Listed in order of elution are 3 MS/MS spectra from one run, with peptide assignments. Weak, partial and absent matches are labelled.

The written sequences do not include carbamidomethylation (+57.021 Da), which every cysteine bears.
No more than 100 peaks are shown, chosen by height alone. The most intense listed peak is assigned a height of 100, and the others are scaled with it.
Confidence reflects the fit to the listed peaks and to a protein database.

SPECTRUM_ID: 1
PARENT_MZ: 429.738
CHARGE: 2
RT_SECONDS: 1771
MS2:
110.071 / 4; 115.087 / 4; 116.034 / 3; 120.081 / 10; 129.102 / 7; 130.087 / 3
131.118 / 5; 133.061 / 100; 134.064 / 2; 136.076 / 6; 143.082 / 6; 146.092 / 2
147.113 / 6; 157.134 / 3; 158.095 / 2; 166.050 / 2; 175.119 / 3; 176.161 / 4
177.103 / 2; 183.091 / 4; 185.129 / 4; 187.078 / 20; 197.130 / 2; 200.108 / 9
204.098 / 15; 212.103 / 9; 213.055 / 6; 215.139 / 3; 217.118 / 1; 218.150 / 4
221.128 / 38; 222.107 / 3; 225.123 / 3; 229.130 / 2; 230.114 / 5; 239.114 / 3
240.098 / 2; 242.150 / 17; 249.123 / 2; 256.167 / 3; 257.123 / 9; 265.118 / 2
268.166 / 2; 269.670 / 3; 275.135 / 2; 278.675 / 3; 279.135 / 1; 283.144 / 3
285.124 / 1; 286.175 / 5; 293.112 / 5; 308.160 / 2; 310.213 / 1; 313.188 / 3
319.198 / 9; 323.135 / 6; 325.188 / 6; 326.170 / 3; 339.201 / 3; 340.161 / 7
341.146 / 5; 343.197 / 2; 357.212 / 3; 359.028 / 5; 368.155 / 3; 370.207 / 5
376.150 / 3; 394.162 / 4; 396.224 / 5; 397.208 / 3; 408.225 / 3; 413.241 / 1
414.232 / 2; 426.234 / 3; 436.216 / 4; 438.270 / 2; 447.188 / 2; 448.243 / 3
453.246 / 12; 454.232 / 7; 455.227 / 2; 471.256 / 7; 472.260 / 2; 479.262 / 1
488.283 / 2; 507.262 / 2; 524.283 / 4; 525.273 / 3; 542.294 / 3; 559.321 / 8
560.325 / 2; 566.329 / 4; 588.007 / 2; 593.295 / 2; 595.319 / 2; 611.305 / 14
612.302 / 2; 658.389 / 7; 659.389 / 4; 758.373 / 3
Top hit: none found

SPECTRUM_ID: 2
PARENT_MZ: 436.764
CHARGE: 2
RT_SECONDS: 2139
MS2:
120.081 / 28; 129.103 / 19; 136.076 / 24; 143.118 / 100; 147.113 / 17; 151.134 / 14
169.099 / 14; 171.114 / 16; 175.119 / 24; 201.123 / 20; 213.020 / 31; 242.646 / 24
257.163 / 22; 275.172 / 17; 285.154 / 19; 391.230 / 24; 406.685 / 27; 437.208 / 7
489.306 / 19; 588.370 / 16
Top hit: GLNVTIQK [85%]
Molecular formula: C38H69N11O12; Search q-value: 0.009; Protein: CTP synthase (pyrG, P65923); Location: 32-39
Labelled peaks: y1 (147.113), y2 (275.172), y4 (489.306), y5 (588.370), b2 (171.114), b3 (285.154), y1-H2O (129.103), a2 (143.118), a3 (257.163), internal-VT (201.123)

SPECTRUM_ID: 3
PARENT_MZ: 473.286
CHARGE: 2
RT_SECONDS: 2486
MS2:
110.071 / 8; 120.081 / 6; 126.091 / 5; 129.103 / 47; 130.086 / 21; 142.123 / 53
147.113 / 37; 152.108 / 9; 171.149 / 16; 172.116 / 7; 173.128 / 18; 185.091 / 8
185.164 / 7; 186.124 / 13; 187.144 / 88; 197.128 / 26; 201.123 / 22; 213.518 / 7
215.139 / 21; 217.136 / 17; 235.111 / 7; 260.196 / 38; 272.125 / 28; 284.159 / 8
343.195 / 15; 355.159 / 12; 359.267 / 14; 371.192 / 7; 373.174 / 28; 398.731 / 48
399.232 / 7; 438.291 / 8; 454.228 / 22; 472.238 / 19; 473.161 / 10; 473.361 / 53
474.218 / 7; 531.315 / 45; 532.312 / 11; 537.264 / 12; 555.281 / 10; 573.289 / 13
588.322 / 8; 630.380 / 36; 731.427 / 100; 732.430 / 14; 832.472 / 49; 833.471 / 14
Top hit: TLTVGDVIK [95%]
Molecular formula: C42H76N10O14; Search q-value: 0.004; Protein: Uncharacterized protein (E1948_01485, A0AAE2ZS82); Location: 334-342
Labelled peaks: y1 (147.113), y2 (260.196), y3 (359.267), y5 (531.315), y6 (630.380), y7 (731.427), b2 (215.139), y1-H2O (129.103), y1-NH3 (130.086), b2-H2O (197.128), a2 (187.144), internal-TV-CO (173.128), internal-TV (201.123), internal-VGD (272.125), internal-VGDV (371.192), internal-TVGD (373.174), y7 M+1 (732.430)

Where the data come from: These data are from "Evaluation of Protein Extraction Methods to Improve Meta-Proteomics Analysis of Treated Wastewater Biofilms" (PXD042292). The study compares protein extraction methods for metaproteomics of reclaimed water biofilms. Six methods (B-PER, RIPA, PreOmics, SDS, AllPrep, Urea) were tested on a mixed culture of four bacteria, and the best four were then applied to non-chlorinated and chlorinated treated wastewater effluent biofilms. The proteins underwent trypsin digestion. Data were collected on Q Exactive HF.